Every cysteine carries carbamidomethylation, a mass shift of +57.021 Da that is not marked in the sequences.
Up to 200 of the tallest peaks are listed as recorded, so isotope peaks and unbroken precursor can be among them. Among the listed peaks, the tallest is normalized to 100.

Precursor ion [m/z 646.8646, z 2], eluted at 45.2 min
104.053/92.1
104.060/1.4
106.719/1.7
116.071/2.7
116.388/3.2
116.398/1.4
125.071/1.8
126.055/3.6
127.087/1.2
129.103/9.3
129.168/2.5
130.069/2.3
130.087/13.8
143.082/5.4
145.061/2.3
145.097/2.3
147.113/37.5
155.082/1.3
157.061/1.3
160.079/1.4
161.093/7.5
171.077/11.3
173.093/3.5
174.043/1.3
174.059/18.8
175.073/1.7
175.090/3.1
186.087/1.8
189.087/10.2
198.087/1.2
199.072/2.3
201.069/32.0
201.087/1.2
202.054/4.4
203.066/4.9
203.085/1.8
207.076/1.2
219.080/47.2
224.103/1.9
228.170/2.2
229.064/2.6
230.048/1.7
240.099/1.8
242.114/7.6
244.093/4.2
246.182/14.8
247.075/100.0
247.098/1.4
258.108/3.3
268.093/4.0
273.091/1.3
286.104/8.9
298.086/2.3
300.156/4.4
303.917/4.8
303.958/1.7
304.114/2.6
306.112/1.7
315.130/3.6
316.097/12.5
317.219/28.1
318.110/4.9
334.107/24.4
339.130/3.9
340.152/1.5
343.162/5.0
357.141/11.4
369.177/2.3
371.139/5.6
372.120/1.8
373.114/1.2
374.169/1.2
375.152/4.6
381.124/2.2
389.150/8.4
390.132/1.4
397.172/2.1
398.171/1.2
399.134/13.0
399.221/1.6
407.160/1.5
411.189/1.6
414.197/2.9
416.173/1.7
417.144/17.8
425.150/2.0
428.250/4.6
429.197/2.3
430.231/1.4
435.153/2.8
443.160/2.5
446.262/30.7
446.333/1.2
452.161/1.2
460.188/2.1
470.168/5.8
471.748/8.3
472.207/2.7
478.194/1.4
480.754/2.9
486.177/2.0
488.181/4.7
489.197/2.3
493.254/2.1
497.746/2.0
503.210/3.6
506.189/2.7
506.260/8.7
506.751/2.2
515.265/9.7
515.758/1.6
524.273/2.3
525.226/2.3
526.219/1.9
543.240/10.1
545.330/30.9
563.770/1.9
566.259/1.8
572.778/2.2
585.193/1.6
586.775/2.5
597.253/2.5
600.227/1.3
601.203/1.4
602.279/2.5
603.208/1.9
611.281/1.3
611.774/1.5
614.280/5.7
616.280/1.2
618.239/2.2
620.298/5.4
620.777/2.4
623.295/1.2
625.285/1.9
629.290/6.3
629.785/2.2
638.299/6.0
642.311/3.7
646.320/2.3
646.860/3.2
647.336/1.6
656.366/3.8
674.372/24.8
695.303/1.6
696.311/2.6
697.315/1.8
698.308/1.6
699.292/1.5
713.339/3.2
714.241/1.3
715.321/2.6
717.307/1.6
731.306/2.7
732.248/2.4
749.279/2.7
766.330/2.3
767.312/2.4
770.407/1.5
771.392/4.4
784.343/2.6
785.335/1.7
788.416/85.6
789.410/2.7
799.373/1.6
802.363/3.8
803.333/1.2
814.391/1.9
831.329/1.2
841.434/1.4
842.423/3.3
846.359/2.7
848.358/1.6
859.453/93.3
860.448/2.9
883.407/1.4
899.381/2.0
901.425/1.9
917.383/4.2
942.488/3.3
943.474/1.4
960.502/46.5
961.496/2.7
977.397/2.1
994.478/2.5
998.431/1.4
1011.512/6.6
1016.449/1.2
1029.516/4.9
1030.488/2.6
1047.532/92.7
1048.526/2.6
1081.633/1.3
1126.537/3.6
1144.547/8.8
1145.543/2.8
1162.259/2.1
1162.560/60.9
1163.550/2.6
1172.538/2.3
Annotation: 147.113 (y(1) +K) | 246.182 (y(2) +V) | 317.219 (y(3) +A) | 199.072 (b(2) +(pyro)-QS) | 286.104 (b(3) +S) | 414.197 (b(4) +K) | 524.273 (b(10)++) | 129.103 (y(1)-H2O) | 130.087 (y(1)-NH3) | 228.170 (y(2)-H2O) | 268.093 (b(3)-H2O) | 397.172 (b(4)-NH3) | 171.077 (a(2)) | 258.108 (a(3))
Sequence: (pyro)-QSSKVKFTSAVK [confident]
Modifications: cyclisation to pyroglutamate on the N-terminus | Chemical formula: C58H97N15O18 | Theoretical neutral mass: 1291.7136 Da | Explained intensity: 10% | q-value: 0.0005 | Source protein: Protein unc-80 homolog (Unc80, Q8BLN6) | Position in protein: 1119-1130 | Neutral mass: 1291.715 Da | Residues the ladder does not order: Q1-S2, V5-S9
Likely interfering peptide: MDSTANEVEAVK/2 at m/z 647.30, with 247.075 (b(2)) | 334.107 (b(3)) | 435.153 (b(4)) | 446.262 (y(4)) | 506.189 (b(5)) | 545.330 (y(5)) | 674.372 (y(6)) | 749.279 (b(7)) | 788.416 (y(7)) | 859.453 (y(8)) | 960.502 (y(9)) | 1047.532 (y(10)) | 1162.560 (y(11))

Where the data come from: Species: Mus musculus. The sample: genotype: wild type; health: healthy. Protease: trypsin. The instrument was Q Exactive HF-X, and the fragmentation method was HCD.